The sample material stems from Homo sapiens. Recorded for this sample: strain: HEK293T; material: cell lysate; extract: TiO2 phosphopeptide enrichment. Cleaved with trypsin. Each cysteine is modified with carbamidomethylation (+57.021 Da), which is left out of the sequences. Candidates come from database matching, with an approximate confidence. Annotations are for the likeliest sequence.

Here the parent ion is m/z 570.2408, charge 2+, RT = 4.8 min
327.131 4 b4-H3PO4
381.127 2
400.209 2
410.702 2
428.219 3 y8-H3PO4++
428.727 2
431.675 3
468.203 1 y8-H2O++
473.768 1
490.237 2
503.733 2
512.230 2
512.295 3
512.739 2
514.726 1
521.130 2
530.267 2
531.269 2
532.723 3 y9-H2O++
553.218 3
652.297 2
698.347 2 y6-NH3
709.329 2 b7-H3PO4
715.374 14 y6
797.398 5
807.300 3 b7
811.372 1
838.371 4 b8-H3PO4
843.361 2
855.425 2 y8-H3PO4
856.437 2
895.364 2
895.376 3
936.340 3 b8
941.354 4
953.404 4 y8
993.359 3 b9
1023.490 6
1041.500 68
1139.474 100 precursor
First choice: GEGT(ph)PREEGK [near certain]
Mods: phosphorylation on T4 | Calculated mass: 1138.4656 Da | Precursor mass error: +1.3 ppm | Intensity explained: 54% | Cleavages seen: 5 of 9 | Protein's organism: Homo sapiens | Neutral mass: 1138.467 Da | Order not fixed by the main ion series: G1-E2, G3-T4, P5-E7